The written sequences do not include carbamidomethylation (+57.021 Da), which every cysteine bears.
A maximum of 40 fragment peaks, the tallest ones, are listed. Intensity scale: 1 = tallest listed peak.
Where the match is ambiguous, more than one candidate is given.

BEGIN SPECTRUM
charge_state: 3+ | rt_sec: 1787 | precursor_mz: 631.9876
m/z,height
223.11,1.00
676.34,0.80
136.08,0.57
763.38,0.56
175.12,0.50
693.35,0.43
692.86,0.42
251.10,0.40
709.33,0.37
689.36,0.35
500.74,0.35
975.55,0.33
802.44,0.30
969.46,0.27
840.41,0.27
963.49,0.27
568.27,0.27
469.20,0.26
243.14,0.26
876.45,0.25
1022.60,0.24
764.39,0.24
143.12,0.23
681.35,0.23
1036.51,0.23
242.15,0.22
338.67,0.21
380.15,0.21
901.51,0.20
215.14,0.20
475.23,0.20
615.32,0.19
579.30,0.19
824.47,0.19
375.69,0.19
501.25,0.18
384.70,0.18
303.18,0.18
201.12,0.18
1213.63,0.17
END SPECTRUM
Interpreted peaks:
* 175.12 = y1 +R
* 303.18 = y2 +Q
* 579.30 = y4 +FE
* 676.34 = y5 +P
* 338.67 = y5(2+)
* 763.38 = y6 +S
* 876.45 = y7 +L
* 963.49 = y8 +S
* 469.20 = b3 +[+27.9949]-M[+15.9949]RH
* 568.27 = b4 +V
* 681.35 = b5 +I
* 384.70 = b6(2+) +S
* 375.69 = b6-H2O(2+)
* 500.74 = b8-H2O(2+)
* 201.12 = int IS
* 223.11 = int SY-CO
* 251.10 = int SY
* 136.08 = imm. Y
Candidates, best first:
1. [+27.9949]-M[+15.9949]RHVISYSLSPFEQR, probability 0.75

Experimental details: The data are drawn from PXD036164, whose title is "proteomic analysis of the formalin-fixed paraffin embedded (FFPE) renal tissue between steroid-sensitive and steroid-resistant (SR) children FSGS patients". The analysed material came from Homo sapiens. FFPE sections deparaffinized (xylene, ethanol series), lysed/reduced/alkylated at 99°C, trypsin digested, C18 desalted; EASY-nLC 1200 C18 75 min gradient on Q Exactive HF-X, DDA, HCD. Sample conditions: material: kidney biopsy, formalin-fixed paraffin-embedded; clinical group: focal segmental glomerulosclerosis (children). Digestion enzyme: trypsin. The method of fragmentation was HCD.